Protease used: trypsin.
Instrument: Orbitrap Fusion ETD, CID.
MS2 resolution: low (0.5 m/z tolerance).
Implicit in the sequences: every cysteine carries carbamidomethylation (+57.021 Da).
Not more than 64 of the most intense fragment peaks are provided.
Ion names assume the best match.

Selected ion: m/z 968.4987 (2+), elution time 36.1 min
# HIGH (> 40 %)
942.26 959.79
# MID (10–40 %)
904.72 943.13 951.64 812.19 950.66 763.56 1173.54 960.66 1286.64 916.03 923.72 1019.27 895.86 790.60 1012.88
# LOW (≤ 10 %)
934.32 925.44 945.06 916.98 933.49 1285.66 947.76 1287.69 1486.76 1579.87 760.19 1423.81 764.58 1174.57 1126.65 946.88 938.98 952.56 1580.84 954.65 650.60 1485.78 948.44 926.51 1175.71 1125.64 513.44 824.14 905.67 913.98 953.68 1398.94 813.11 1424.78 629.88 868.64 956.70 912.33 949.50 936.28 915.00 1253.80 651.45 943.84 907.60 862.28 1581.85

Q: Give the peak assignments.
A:
ion	m/z
y4	513.44
y5	650.60
y6	763.56
y9	1125.64
y10	1285.66
y12	1485.78
y13++	812.19
y14++	868.64
b10	1173.54
b11	1286.64
b12	1423.81
b13	1579.87
b13++	790.60
parent-H2O++	959.79
y6 isotope	764.58
b10 isotope	1174.57
b11 isotope	1287.69
b12 isotope	1424.78
b13 isotope	1580.84

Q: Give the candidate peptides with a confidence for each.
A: LSLHSLCSCDIHRPLK [99%]

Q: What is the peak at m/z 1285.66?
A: What appears at m/z 1285.66 is y10, namely the last 10 residues (CSCDIHRPLK), charge 1+.

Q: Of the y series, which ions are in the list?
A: y4, y5, y6, y9, y10, y12, y13 and y14.

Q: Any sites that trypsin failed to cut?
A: No site was missed.